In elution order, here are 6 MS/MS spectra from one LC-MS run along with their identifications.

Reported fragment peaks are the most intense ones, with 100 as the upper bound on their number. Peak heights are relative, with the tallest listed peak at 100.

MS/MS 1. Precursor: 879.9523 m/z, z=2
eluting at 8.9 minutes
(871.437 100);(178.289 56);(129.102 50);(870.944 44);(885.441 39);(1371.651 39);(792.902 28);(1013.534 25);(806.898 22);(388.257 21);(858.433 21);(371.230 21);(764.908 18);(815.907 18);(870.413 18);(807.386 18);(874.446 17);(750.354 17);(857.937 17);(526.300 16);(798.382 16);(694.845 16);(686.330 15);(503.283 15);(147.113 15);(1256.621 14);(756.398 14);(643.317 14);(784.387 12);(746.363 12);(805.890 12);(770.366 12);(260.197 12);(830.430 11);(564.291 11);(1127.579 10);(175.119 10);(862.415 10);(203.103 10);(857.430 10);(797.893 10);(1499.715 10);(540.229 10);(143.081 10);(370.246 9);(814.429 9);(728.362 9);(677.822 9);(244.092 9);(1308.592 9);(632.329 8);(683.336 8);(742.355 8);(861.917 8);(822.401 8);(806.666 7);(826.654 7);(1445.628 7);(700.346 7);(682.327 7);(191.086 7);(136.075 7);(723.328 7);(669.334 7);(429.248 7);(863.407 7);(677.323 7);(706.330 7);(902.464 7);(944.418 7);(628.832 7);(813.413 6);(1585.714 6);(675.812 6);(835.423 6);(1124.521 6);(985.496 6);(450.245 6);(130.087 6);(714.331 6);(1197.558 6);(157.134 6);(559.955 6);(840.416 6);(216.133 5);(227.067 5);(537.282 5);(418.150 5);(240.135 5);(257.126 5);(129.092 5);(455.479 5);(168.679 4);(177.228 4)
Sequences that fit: {"TEQQRLEKNEDQLK": "99%"}
Protein: Synaptonemal complex protein 1 (Sycp1, Q62209); Precursor neutral mass: 1757.890 Da
Ions assigned: 147.113 [y1] | 260.197 [y2] | 388.257 [y3] | 503.283 [y4] | 632.329 [y5] | 746.363 [y6] | 764.908 [y12++] | 643.317 [b5] | 756.398 [b6] | 885.441 [b7] | 1013.534 [b8] | 1127.579 [b9] | 564.291 [b9++] | 1256.621 [b10] | 1371.651 [b11] | 686.330 [b11++] | 1499.715 [b12] | 750.354 [b12++] | 806.898 [b13++] | 129.102 [y1-H2O] | 130.087 [y1-NH3] | 370.246 [y3-H2O] | 371.230 [y3-NH3] | 728.362 [y6-H2O] | 857.430 [y7-NH3] | 985.496 [y8-H2O] | 677.323 [b11-H2O++] | 677.822 [b11-NH3++] | 797.893 [b13-H2O++] | 798.382 [b13-NH3++] | 203.103 [a2] | 870.944 [prec-H2O++] | 871.437 [prec-NH3++] | 244.092 [NE internal] | 257.126 [QQ internal]

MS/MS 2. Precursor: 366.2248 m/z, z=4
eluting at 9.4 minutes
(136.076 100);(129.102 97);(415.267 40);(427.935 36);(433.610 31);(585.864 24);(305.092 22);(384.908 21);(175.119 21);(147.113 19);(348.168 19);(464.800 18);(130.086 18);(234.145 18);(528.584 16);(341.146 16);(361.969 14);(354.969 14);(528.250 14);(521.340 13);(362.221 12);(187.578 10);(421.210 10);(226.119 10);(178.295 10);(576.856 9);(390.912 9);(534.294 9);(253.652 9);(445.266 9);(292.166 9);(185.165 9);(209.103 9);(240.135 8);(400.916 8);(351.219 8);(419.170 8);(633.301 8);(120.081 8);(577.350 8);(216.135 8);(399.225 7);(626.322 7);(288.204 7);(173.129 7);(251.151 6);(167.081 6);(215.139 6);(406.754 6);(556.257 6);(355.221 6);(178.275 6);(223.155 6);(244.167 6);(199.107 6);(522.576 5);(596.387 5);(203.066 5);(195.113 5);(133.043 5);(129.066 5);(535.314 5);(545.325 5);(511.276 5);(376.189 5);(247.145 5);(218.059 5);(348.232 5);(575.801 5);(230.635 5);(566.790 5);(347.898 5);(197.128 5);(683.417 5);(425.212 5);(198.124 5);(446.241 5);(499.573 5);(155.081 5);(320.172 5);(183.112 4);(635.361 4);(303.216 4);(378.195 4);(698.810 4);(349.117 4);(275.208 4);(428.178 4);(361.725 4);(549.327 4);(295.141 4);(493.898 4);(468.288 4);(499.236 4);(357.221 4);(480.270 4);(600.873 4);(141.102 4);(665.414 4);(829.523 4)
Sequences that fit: {"YKELVKRPTISK": "99%"}
Protein: Cytoplasmic dynein 2 heavy chain 1 (Dync2h1, Q45VK7); Precursor neutral mass: 1460.870 Da
Ions assigned: 147.113 [y1] | 234.145 [y2] | 545.325 [y5] | 351.219 [y6++] | 829.523 [y7] | 415.267 [y7++] | 464.800 [y8++] | 521.340 [y9++] | 347.898 [y9+++] | 585.864 [y10++] | 390.912 [y10+++] | 433.610 [y11+++] | 292.166 [b2] | 421.210 [b3] | 534.294 [b4] | 129.102 [y1-H2O] | 130.086 [y1-NH3] | 216.135 [y2-H2O] | 683.417 [y6-H2O] | 406.754 [y7-NH3++] | 576.856 [y10-H2O++] | 577.350 [y10-NH3++] | 549.327 [b9-H2O++] | 361.725 [prec-H2O++++] | 361.969 [prec-NH3++++] | 399.225 [PTIS internal] | 136.076 [immonium Y] | 348.232 [y9+++ isotope] | 362.221 [prec-NH3++++ isotope]

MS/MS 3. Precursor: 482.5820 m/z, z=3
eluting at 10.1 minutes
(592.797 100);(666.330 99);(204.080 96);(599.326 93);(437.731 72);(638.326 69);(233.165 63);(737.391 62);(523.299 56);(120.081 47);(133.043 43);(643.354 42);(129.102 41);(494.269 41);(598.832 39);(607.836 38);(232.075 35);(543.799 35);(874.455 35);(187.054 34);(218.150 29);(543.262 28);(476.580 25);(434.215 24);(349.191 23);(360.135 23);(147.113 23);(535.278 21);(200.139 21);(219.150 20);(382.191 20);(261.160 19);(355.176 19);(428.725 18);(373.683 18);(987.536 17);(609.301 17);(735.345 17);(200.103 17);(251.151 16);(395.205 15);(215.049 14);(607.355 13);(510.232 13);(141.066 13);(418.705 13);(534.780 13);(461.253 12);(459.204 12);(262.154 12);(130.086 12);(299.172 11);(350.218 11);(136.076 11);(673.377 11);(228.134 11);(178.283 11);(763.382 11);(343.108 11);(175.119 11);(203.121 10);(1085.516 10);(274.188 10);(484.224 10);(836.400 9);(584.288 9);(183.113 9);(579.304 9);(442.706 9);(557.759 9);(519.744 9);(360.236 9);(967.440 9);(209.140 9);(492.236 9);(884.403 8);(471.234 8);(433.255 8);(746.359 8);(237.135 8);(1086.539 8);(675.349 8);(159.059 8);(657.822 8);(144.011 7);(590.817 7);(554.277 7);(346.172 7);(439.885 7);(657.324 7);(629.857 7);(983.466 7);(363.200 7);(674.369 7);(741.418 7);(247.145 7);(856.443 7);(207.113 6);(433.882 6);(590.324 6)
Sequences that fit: {"C(cam)AQVLHVDYGRK": "99%"}
Protein: Tudor domain-containing protein 6 (Tdrd6, P61407); Precursor neutral mass: 1444.724 Da
Ions assigned: 147.113 [y1] | 360.236 [y3] | 523.299 [y4] | 262.154 [y4++] | 638.326 [y5] | 737.391 [y6] | 874.455 [y7] | 437.731 [y7++] | 987.536 [y8] | 494.269 [y8++] | 607.836 [y10++] | 643.354 [y11++] | 232.075 [b2] | 360.135 [b3] | 459.204 [b4] | 355.176 [b6++] | 129.102 [y1-H2O] | 130.086 [y1-NH3] | 856.443 [y7-H2O] | 428.725 [y7-H2O++] | 598.832 [y10-H2O++] | 599.326 [y10-NH3++] | 343.108 [b3-NH3] | 554.277 [b5-H2O] | 346.172 [b6-H2O++] | 133.043 [a1] | 204.080 [a2] | 476.580 [prec-H2O+++] | 200.103 [AQ internal] | 200.139 [QV-CO internal] | 209.140 [HV-CO internal] | 228.134 [QV internal] | 237.135 [HV internal] | 251.151 [LH internal] | 299.172 [AQV internal] | 350.218 [VLH internal] | 136.076 [immonium Y]

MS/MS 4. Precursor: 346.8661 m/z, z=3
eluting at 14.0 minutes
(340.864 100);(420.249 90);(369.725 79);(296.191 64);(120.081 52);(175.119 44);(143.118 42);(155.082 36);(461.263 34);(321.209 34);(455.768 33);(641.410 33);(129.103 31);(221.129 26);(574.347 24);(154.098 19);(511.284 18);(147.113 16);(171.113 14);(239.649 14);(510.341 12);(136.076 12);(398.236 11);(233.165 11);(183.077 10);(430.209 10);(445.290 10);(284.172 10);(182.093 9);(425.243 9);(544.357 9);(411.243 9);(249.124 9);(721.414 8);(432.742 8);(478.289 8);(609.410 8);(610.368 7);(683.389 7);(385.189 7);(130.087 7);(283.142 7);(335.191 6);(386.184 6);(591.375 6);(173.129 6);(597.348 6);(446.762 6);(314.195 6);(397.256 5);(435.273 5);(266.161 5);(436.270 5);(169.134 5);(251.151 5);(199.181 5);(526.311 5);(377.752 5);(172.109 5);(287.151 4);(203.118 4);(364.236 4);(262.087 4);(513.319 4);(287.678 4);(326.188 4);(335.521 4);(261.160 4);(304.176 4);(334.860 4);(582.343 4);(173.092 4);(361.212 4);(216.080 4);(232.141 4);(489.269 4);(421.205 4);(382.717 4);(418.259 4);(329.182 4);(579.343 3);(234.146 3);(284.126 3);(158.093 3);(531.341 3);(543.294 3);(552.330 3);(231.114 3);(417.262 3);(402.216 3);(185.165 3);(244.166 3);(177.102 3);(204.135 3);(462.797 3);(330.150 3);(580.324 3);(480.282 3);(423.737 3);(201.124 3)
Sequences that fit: {"QATFLFRR": "99%"}
Protein: UAP56-interacting factor (Fyttd1, Q91Z49); Precursor neutral mass: 1037.576 Da
Ions assigned: 175.119 [y1] | 478.289 [y3] | 239.649 [y3++] | 591.375 [y4] | 296.191 [y4++] | 369.725 [y5++] | 420.249 [y6++] | 455.768 [y7++] | 432.742 [b7++] | 158.093 [y1-NH3] | 314.195 [y2-NH3] | 461.263 [y3-NH3] | 574.347 [y4-NH3] | 287.678 [y4-NH3++] | 721.414 [y5-NH3] | 361.212 [y5-NH3++] | 411.243 [y6-H2O++] | 446.762 [y7-H2O++] | 182.093 [b2-H2O] | 183.077 [b2-NH3] | 283.142 [b3-H2O] | 284.126 [b3-NH3] | 430.209 [b4-H2O] | 543.294 [b5-H2O] | 423.737 [b7-H2O++] | 172.109 [a2] | 340.864 [prec-H2O+++] | 155.082 [AT-H2O internal] | 173.092 [AT internal] | 221.129 [TF-CO internal] | 231.114 [TF-H2O internal] | 233.165 [FL-CO internal] | 249.124 [TF internal] | 261.160 [FL internal] | 304.176 [FR internal] | 417.262 [LFR internal] | 120.081 [immonium F]

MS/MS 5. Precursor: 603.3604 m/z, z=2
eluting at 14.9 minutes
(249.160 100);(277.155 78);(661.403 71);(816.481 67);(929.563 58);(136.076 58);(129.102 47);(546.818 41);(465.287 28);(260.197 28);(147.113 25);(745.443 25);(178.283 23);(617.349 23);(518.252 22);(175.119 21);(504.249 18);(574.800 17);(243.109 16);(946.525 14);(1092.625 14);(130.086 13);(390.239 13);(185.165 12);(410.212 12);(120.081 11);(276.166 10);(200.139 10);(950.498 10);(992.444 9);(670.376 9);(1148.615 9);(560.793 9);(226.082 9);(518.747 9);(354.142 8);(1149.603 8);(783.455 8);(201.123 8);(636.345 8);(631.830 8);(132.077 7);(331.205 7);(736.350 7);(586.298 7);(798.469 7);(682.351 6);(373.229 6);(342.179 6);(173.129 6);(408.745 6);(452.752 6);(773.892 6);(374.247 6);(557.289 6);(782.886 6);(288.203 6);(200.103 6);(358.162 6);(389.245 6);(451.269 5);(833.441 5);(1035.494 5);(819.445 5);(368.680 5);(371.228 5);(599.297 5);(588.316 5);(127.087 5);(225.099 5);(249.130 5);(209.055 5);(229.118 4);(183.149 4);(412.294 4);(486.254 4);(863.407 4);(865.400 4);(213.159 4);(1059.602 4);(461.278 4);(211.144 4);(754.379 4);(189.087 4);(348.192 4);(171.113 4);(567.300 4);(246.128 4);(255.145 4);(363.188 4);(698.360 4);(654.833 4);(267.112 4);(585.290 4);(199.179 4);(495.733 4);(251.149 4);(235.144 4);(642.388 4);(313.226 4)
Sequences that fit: {"IYIAKVEELK": "99%"}
Protein: Diazepam-binding inhibitor-like 5 (Dbil5, O09035); Precursor neutral mass: 1204.706 Da
Ions assigned: 147.113 [y1] | 260.197 [y2] | 617.349 [y5] | 745.443 [y6] | 373.229 [y6++] | 816.481 [y7] | 408.745 [y7++] | 929.563 [y8] | 465.287 [y8++] | 1092.625 [y9] | 546.818 [y9++] | 277.155 [b2] | 390.239 [b3] | 461.278 [b4] | 946.525 [b8] | 1059.602 [b9] | 129.102 [y1-H2O] | 130.086 [y1-NH3] | 371.228 [y3-H2O] | 798.469 [y7-H2O] | 249.160 [a2] | 200.139 [AK internal] | 201.123 [VE-CO internal] | 229.118 [VE internal] | 313.226 [IAK internal] | 348.192 [YIA internal] | 358.162 [VEE internal] | 412.294 [IAKV internal] | 486.254 [KVEE internal] | 136.076 [immonium Y]

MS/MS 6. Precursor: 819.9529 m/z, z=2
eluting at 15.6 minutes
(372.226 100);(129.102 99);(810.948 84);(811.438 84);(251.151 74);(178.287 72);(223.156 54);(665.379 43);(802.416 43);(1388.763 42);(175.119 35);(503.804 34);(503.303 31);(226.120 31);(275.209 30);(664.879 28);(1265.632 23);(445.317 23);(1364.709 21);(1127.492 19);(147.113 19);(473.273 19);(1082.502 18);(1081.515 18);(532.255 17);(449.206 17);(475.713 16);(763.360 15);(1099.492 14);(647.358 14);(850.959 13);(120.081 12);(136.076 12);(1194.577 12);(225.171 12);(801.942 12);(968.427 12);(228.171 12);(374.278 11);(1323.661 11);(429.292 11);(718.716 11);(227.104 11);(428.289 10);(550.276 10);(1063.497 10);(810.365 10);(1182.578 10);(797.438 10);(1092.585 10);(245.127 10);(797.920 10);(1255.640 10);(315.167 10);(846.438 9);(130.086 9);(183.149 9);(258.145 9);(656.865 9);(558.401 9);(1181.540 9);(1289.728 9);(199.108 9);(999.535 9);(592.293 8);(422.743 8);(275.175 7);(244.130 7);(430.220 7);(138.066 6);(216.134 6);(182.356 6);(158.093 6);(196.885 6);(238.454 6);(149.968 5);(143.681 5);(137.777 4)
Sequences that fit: {"HLGNQMEASLLAVKK": "99%"}
Protein: FYVE and coiled-coil domain-containing protein 1 (Fyco1, Q8VDC1); Precursor neutral mass: 1637.891 Da
Ions assigned: 147.113 [y1] | 275.209 [y2] | 374.278 [y3] | 445.317 [y4] | 558.401 [y5] | 1388.763 [y13] | 251.151 [b2] | 550.276 [b5] | 810.365 [b7] | 968.427 [b9] | 1081.515 [b10] | 1265.632 [b12] | 1364.709 [b13] | 129.102 [y1-H2O] | 130.086 [y1-NH3] | 428.289 [y4-NH3] | 475.713 [b9-H2O++] | 1063.497 [b10-H2O] | 223.156 [a2] | 810.948 [prec-H2O++] | 811.438 [prec-NH3++]

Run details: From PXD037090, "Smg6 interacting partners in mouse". Sample origin: Mus musculus. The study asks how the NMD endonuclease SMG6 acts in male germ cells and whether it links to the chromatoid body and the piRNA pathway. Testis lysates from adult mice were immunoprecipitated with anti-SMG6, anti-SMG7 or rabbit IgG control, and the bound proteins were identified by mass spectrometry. Conditions of this sample: material: chromatoid body from testis; genotype: control (Smg6 floxed, Ngn3-Cre negative); extract: DDX4 immunoprecipitation (chromatoid body isolation). Peptides were generated by digestion with trypsin. Measured on LTQ Orbitrap Elite (HCD).